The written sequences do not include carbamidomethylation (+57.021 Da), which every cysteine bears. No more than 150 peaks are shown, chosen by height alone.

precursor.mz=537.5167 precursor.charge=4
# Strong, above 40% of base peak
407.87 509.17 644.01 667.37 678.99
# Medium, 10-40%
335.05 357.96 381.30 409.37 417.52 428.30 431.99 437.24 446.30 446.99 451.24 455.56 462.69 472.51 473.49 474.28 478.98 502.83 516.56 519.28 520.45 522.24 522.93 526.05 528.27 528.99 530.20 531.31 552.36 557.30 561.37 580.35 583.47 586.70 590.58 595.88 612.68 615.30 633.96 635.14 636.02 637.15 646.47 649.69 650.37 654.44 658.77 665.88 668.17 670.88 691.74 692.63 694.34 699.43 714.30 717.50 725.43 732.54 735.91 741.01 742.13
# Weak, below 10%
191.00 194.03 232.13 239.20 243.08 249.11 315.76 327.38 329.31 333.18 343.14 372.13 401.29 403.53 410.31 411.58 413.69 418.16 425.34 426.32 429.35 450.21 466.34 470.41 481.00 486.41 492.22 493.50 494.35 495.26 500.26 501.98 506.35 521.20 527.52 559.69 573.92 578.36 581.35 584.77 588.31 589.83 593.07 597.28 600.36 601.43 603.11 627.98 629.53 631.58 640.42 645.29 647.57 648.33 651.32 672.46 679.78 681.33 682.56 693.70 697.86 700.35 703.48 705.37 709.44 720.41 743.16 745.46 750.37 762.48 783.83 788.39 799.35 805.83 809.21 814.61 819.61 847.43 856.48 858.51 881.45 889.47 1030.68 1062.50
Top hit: FTDRGHFQNTEFHELIR
How sure: confident
Mods: none
Chemical formula: C96H139N29O28
Precursor mass error: +1.5 ppm
Intensity explained: 22%
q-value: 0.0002
Source protein: Serine hydrolase RBBP9 (Rbbp9, O88350)
Protein's organism: Rattus norvegicus
Order not fixed by the main ion series: F1-T2, D3-H6, Q8-N9, L15-R17
Annotated peaks: 401.29 y3 | 530.20 y4 | 667.37 y5 | 407.87 y6²⁺ | 522.93 y8²⁺ | 644.01 y10²⁺ | 717.50 y11²⁺ | 249.11 b2 | 714.30 b6 | 357.96 b6²⁺ | 552.36 b9²⁺ | 603.11 b10²⁺ | 741.01 b12²⁺ | 650.37 y5-NH3 | 651.32 y5-NH3 iso1 | 668.17 y5 iso1

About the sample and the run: The sample under study is from Rattus norvegicus. The sample: strain: Brown Norway; material: retina. Protease: trypsin. Instrument | LTQ Orbitrap Velos. Low-resolution MS/MS; allow 0.5 m/z on fragment masses.